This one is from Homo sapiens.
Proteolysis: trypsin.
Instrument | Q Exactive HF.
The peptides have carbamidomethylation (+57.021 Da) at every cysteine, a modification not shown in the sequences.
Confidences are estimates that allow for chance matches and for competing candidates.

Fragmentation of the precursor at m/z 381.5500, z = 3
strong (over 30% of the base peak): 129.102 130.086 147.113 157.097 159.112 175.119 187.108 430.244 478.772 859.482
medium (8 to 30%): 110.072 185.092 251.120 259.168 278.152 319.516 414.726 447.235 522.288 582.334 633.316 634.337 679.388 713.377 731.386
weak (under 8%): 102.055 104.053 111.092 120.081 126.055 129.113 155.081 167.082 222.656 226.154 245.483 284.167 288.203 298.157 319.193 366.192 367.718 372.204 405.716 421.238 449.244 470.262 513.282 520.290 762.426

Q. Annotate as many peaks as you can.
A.
102.055,Imm-E
104.053,Imm-M
129.102,y(1)-18
129.113,Imm-R
130.086,y(1)-17
147.113,y(1)
157.097,SP-28 internal
159.112,a(2)
167.082,SP-18 internal
185.092,SP internal
187.108,b(2)
226.154,PK internal
278.152,y(2)
319.516,y(8)^3
421.238,y(7)-18^2
430.244,y(7)^2
470.262,y(8)-17^2
478.772,y(8)^2
513.282,y(9)-18^2
522.288,y(9)^2
582.334,PKRAE internal
634.337,y(5)
679.388,PPKRAE internal
713.377,PKRAEM internal
762.426,y(6)
859.482,y(7)

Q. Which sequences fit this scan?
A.
1. VSPPKRAEMK: 0.99